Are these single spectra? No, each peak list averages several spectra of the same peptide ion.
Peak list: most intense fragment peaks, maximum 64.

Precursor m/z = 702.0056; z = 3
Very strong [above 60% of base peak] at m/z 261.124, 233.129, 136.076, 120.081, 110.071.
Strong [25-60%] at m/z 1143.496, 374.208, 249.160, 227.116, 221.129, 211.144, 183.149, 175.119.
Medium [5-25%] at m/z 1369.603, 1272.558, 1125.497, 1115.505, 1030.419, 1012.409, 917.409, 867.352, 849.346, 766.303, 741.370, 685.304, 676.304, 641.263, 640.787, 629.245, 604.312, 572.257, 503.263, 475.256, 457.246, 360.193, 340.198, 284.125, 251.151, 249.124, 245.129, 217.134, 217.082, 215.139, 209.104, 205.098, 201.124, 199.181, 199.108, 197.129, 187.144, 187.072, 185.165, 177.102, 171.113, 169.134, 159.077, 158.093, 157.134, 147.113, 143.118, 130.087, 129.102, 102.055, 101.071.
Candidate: LPYITFPEGSEEHTYLHA
P(correct): 0.98
Chemical formula: C98H138N22O30
Intensity explained: 73%
From protein: Pyruvate dehydrogenase E1 component (aceE, P0AFG8)
Protein positions: 437-454
Order not shown by the fragments: L1-P2, I4-F6, G9-E12, H17-A18
Peak annotations: y_2 227.12; y_3 340.20; y_4 503.26; y_5 604.31; y_6 741.37; y_10 1143.50; y_10^2 572.26; y_11 1272.56; y_12 1369.60; y_12^2 685.30; b_2 211.14; b_3 374.21; y_2-H2O 209.10; y_10-H2O 1125.50; y_12-H2O^2 676.30; a_2 183.15; int EG-CO 159.08; int EG 187.07; int IT-CO 187.14; int IT-H2O 197.13; int IT 215.14; int SE 217.08; int FP-CO 217.13; int TF-CO 221.13; int PY-CO 233.13; int FP 245.13; int TF 249.12; int LH 251.15; int PY 261.12; int PEG 284.13; int PYIT 475.26; int PEGSEE 629.25; imm E 102.06; imm H 110.07; imm F 120.08; imm Y 136.08

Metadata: Derived from Escherichia coli. MS2 fragmentation method: HCD.